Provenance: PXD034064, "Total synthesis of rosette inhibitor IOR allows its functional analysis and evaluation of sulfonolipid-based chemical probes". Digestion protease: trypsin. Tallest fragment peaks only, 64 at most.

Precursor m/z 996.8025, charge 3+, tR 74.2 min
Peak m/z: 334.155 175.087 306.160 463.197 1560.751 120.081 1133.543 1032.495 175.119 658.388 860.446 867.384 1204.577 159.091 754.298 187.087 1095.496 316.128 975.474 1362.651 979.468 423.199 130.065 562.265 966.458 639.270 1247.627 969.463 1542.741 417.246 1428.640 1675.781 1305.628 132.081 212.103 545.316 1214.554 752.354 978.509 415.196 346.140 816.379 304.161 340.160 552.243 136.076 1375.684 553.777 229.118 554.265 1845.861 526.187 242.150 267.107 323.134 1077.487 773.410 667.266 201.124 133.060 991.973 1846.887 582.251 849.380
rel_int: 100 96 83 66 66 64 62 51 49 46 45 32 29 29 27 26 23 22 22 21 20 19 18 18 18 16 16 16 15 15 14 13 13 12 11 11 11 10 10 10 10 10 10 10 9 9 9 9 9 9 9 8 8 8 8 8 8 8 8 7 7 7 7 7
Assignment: FWEVISDEHGIDPTGTATGDSDLQLER [99%]
Modifications: none; Molecular formula: C129H194N34O48; Calculated mass: 2987.3785 Da; Intensity explained: 64%; Backbone bonds with an ion: 18 of 26; Observed mass: 2987.386 Da; Residues the ladder does not order: F1-W2, I5-E8, H9-I11, P13-T14, L23-Q24
Fragment matches:
120.08 Imm-F
159.09 Imm-W
175.12 y1
201.12 internal IS
229.12 internal EV
242.15 internal LQ
267.11 internal EH
304.16 y2
306.16 a2
316.13 internal WE
334.16 b2
415.20 internal WEV
417.25 y3
423.20 internal HGID
463.20 b3
562.27 b4
658.39 y5
773.41 y6
860.45 y7
975.47 y8
991.97 y19++
1032.50 y9
1133.54 y10
1204.58 y11
1305.63 y12
1362.65 y13
1428.64 b12
1542.74 y15-H2O
1560.75 y15
1675.78 y16